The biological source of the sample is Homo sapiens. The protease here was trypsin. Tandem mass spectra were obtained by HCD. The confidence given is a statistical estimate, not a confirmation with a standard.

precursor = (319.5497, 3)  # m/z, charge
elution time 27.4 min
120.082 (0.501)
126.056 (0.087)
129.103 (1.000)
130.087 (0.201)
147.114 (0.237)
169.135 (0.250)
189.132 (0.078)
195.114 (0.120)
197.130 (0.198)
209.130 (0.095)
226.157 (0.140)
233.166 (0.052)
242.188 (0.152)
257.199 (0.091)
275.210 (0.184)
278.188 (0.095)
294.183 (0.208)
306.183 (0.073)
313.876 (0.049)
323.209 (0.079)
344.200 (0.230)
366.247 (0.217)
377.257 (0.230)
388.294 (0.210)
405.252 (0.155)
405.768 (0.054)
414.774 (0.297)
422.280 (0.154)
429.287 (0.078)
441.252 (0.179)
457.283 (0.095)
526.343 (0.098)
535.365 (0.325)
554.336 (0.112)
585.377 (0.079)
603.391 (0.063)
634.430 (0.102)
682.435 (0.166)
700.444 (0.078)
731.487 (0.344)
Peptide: KPPVFLKK (confidence 99%)
Precursor error: +5.6 ppm
Observed mass: 955.627 Da
Order taken from the database: none
Peak identities: 120.082 is immonium F | 129.103 is y1-18 | 130.087 is y1-17 | 147.114 is y1 | 169.135 is int PV-28 | 195.114 is int PP | 197.130 is int PV | 209.130 is b2-17 | 226.157 is b2 | 242.188 is int LK | 257.199 is y2-18 | 275.210 is y2 | 294.183 is int PPV | 306.183 is b3-17 | 313.876 is p-17^3 | 323.209 is b3 | 344.200 is int PVF | 366.247 is y6^2 | 388.294 is y3 | 405.252 is b4-17 | 405.768 is b7^2 | 414.774 is y7^2 | 422.280 is b4 | 441.252 is int PPVF | 457.283 is int PVFL | 535.365 is y4 | 554.336 is int PPVFL | 585.377 is int PVFLK | 634.430 is y5 | 682.435 is b6 | 731.487 is y6